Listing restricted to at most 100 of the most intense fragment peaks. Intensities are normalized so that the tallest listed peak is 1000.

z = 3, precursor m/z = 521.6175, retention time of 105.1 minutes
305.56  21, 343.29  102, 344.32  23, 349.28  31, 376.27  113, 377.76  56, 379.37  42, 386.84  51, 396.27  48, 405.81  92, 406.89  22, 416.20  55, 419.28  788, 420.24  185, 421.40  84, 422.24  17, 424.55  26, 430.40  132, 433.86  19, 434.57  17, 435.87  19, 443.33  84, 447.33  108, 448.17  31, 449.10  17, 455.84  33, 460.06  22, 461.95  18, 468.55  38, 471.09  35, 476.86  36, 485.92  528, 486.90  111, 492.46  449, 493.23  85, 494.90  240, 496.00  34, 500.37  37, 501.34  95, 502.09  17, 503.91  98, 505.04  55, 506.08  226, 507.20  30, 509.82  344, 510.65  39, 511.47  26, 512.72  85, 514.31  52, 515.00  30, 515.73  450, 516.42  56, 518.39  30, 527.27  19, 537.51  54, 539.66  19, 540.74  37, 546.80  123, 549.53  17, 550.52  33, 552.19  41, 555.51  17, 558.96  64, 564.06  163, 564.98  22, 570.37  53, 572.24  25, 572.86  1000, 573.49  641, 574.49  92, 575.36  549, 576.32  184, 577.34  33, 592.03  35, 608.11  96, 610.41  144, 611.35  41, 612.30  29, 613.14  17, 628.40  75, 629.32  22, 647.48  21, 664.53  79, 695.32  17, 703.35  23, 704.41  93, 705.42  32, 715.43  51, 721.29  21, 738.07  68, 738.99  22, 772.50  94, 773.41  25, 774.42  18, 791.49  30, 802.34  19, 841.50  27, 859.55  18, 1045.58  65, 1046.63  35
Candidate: [TMT6plex]-LPSTSGSEGVPFR (near certain, 99%)
Mods: a TMT 6/10/11-plex tag on the N-terminus
Molecular formula: C66[13C]4H112N17[15N]O22
Monoisotopic mass: 1561.8303 Da
Precursor mass error: +0.2 ppm
Cleavages seen: 8 of 12
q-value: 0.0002
Species: Homo sapiens
Measured neutral mass: 1561.831 Da
Order taken from the database: P2-T4, P11-R13
Peak annotations: 343.29 (b1); 396.27 (y7(2+)); 419.28 (y3); 420.24 (y3 isotope); 430.40 (b7(2+)); 485.92 (b8-18(2+)); 494.90 (b8(2+)); 500.37 (y4-18); 501.34 (y4-17); 509.82 (y10-18(2+)); 515.73 (prec-18(3+)); 518.39 (y4); 564.06 (b10-18(2+)); 572.86 (b10(2+)); 575.36 (y5); 576.32 (y5 isotope); 610.41 (b4-18); 611.35 (b4-18 isotope); 628.40 (b4); 629.32 (b4 isotope); 704.41 (y6); 705.42 (y6 isotope); 715.43 (b5); 772.50 (b6); 791.49 (y7); 841.50 (b7-18); 859.55 (b7); 1045.58 (b9); 1046.63 (b9 isotope)

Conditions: The sample under study is from Homo sapiens. Peptides were produced with trypsin as the protease. These are CID spectra acquired on Orbitrap Fusion. Fragment tolerance: 0.5 m/z.